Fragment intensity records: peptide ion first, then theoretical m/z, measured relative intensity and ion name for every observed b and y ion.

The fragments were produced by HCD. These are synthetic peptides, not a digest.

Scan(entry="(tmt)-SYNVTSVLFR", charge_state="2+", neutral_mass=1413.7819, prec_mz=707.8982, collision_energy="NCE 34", MZ=[175.119, 317.202, 322.187, 435.271, 480.266, 534.340, 594.308, 621.372, 693.377, 722.420, 794.425, 821.488, 881.457, 935.531, 980.525, 1093.609, 1098.594, 1240.677], relInt=[100, 39, 13, 7, 22, 11, 41, 9, 48, 30, 22, 15, 51, 27, 62, 47, 37, 28], label=["y(1)", "b(1)", "y(2)", "y(3)", "b(2)", "y(4)", "b(3)", "y(5)", "b(4)", "y(6)", "b(5)", "y(7)", "b(6)", "y(8)", "b(7)", "b(8)", "y(9)", "b(9)"])

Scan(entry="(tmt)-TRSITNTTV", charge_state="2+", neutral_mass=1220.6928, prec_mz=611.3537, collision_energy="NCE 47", MZ=[118.086, 219.134, 320.182, 331.218, 344.221, 394.745, 451.766, 487.319, 502.290, 552.814, 574.351, 687.435, 788.483, 902.526, 1003.573], relInt=[44, 87, 3, 38, 10, 41, 100, 31, 21, 8, 23, 8, 23, 38, 8], label=["y(1)", "y(2)", "y(3)", "b(1)", "b(4) 2+", "b(5) 2+", "b(6) 2+", "b(2)", "b(7) 2+", "b(8) 2+", "b(3)", "b(4)", "b(5)", "b(6)", "b(7)"])

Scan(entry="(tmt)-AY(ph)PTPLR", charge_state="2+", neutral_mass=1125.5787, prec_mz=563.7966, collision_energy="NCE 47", MZ=[175.119, 288.203, 301.207, 385.256, 544.237, 583.356, 641.290, 742.337, 826.386], relInt=[100, 5, 57, 36, 74, 16, 5, 15, 4], label=["y(1)", "y(2)", "b(1)", "y(3)", "b(2)", "y(5)", "b(3)", "b(4)", "y(6)"])

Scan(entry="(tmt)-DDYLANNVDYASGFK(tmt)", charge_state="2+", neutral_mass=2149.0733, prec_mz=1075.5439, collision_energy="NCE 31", MZ=[345.197, 376.276, 460.224, 523.344, 580.366, 623.287, 667.398, 736.371, 738.435, 807.409, 901.498, 921.452, 1016.525, 1035.495, 1115.593, 1134.563, 1229.636, 1249.590, 1343.679, 1412.653, 1414.716, 1483.690, 1527.800, 1690.864], relInt=[36, 47, 100, 15, 34, 46, 43, 49, 27, 35, 57, 18, 30, 20, 10, 14, 9, 25, 10, 4, 10, 3, 3, 2], label=["b(1)", "y(1)", "b(2)", "y(2)", "y(3)", "b(3)", "y(4)", "b(4)", "y(5)", "b(5)", "y(6)", "b(6)", "y(7)", "b(7)", "y(8)", "b(8)", "y(9)", "b(9)", "y(10)", "b(10)", "y(11)", "b(11)", "y(12)", "y(13)"])

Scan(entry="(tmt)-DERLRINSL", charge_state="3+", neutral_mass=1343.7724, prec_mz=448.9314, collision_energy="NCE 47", MZ=[132.102, 219.134, 315.674, 345.197, 372.216, 436.277, 450.267, 474.240, 500.799, 506.809, 563.830, 602.362, 630.341, 715.446, 743.425], relInt=[21, 10, 22, 100, 4, 2, 2, 11, 5, 5, 1, 8, 1, 5, 6], label=["y(1)", "y(2)", "b(3) 2+", "b(1)", "b(4) 2+", "y(7) 2+", "b(5) 2+", "b(2)", "y(8) 2+", "b(6) 2+", "b(7) 2+", "y(5)", "b(3)", "y(6)", "b(4)"])

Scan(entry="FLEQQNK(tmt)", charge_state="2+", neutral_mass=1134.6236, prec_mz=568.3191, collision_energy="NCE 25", MZ=[261.160, 373.722, 376.276, 390.202, 438.243, 490.319, 494.785, 518.261], relInt=[61, 12, 54, 19, 7, 100, 6, 10], label=["b(2)", "y(4) 2+", "y(1)", "b(3)", "y(5) 2+", "y(2)", "y(6) 2+", "b(4)"])

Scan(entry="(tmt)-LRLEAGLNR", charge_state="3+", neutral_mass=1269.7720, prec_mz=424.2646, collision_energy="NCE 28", MZ=[175.119, 289.162, 306.723, 402.246, 406.763, 435.274, 459.267, 491.816, 548.837, 659.347, 772.431, 869.541], relInt=[53, 15, 9, 12, 56, 78, 91, 63, 100, 70, 19, 24], label=["y(1)", "y(2)", "b(3) 2+", "y(3)", "b(5) 2+", "b(6) 2+", "y(4)", "b(7) 2+", "b(8) 2+", "y(6)", "y(7)", "b(6)"])

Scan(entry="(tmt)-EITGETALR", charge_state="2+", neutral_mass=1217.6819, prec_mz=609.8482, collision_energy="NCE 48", MZ=[175.119, 288.203, 359.213, 460.288, 472.297, 573.345, 589.330, 630.366, 646.352, 747.400, 759.409, 860.456, 931.493], relInt=[100, 9, 77, 16, 24, 16, 1, 20, 4, 4, 24, 11, 1], label=["y(1)", "y(2)", "b(1)", "y(4)", "b(2)", "b(3)", "y(5)", "b(4)", "y(6)", "y(7)", "b(5)", "b(6)", "b(7)"])

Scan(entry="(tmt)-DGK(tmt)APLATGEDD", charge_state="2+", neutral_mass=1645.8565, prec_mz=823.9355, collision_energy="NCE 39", MZ=[134.045, 249.072, 345.197, 378.114, 402.219, 435.136, 520.829, 536.183, 556.347, 606.871, 607.221, 635.382, 699.903, 757.417, 759.477, 817.357, 830.514, 927.566, 1040.651, 1111.688, 1302.674], relInt=[7, 14, 100, 2, 6, 2, 93, 6, 70, 23, 3, 16, 18, 26, 20, 7, 17, 6, 12, 5, 12], label=["y(1)", "y(2)", "b(1)", "y(3)", "b(2)", "y(4)", "b(6) 2+", "y(5)", "b(7) 2+", "b(8) 2+", "y(6)", "b(9) 2+", "b(10) 2+", "b(11) 2+", "b(3)", "y(8)", "b(4)", "b(5)", "b(6)", "b(7)", "y(11)"])